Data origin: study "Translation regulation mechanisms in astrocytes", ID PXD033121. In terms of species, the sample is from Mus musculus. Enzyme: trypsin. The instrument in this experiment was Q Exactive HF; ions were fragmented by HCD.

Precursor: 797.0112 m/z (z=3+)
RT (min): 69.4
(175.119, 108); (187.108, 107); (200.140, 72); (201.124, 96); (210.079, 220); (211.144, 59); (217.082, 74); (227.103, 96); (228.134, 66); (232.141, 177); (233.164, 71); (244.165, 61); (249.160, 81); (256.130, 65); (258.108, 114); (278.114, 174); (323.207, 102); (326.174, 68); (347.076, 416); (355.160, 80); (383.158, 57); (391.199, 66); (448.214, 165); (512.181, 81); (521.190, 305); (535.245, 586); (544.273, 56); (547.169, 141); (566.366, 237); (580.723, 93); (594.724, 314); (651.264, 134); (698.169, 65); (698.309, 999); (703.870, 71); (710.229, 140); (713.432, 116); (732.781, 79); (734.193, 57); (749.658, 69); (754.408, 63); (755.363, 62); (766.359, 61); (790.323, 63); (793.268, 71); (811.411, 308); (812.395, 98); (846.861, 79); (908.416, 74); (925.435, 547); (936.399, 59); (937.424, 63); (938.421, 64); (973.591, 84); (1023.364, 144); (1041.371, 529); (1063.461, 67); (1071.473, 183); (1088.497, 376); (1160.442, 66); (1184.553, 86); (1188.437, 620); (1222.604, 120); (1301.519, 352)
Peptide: C[Pyro-carbamidomethyl]HEHYTTEFLYNLYSSEGR
Match confidence: 0.70
Close rivals: none
Assignments:
(175.119, 108) [y1]; (187.108, 107) [?]; (200.140, 72) [int. NL-CO]; (201.124, 96) [?]; (210.079, 220) [?]; (211.144, 59) [?]; (217.082, 74) [int. SE]; (227.103, 96) [?]; (228.134, 66) [int. NL]; (232.141, 177) [y2]; (233.164, 71) [?]; (244.165, 61) [?]; (249.160, 81) [?]; (256.130, 65) [?]; (258.108, 114) [?]; (278.114, 174) [int. YN]; (323.207, 102) [?]; (326.174, 68) [?]; (347.076, 416) [?]; (355.160, 80) [?]; (383.158, 57) [?]; (391.199, 66) [int. LYN]; (448.214, 165) [y4]; (512.181, 81) [b8-H2O^2+]; (521.190, 305) [b8^2+]; (535.245, 586) [y5]; (544.273, 56) [?]; (547.169, 141) [b4]; (566.366, 237) [?]; (580.723, 93) [?]; (594.724, 314) [b9^2+]; (651.264, 134) [b10^2+]; (698.169, 65) [?]; (698.309, 999) [y6]; (703.870, 71) [?]; (710.229, 140) [b5]; (713.432, 116) [?]; (732.781, 79) [?]; (734.193, 57) [?]; (749.658, 69) [?]; (754.408, 63) [?]; (755.363, 62) [?]; (766.359, 61) [?]; (790.323, 63) [?]; (793.268, 71) [b6-H2O]; (811.411, 308) [?]; (812.395, 98) [?]; (846.861, 79) [?]; (908.416, 74) [y8-NH3]; (925.435, 547) [y8]; (936.399, 59) [?]; (937.424, 63) [?]; (938.421, 64) [?]; (973.591, 84) [?]; (1023.364, 144) [b8-H2O]; (1041.371, 529) [b8]; (1063.461, 67) [?]; (1071.473, 183) [y9-NH3]; (1088.497, 376) [y9]; (1160.442, 66) [a9]; (1184.553, 86) [y10-NH3]; (1188.437, 620) [b9]; (1222.604, 120) [?]; (1301.519, 352) [b10]